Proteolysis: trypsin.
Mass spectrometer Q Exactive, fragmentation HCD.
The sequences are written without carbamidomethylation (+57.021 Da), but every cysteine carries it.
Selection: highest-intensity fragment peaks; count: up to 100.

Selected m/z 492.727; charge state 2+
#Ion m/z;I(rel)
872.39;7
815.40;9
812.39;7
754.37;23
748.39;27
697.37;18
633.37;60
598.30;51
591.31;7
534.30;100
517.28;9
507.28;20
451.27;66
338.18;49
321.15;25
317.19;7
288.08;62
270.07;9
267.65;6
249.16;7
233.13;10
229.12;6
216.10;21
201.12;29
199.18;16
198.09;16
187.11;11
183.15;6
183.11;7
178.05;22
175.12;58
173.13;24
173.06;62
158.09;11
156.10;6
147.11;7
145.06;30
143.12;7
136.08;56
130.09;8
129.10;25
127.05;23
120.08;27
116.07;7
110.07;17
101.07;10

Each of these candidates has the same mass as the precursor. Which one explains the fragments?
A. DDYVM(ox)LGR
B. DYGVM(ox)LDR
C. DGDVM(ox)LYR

Pick C, DGDVM(ox)LYR.

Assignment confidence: 0.99
Peak identities: 175.12 = y1; 338.18 = y2; 451.27 = y3; 598.30 = y4; 697.37 = y5; 812.39 = y6; 173.06 = b2; 288.08 = b3; 158.09 = y1-17; 321.15 = y2-17; 534.30 = y4-64; 633.37 = y5-64; 748.39 = y6-64; 270.07 = b3-18; 145.06 = a2; 136.08 = Y immonium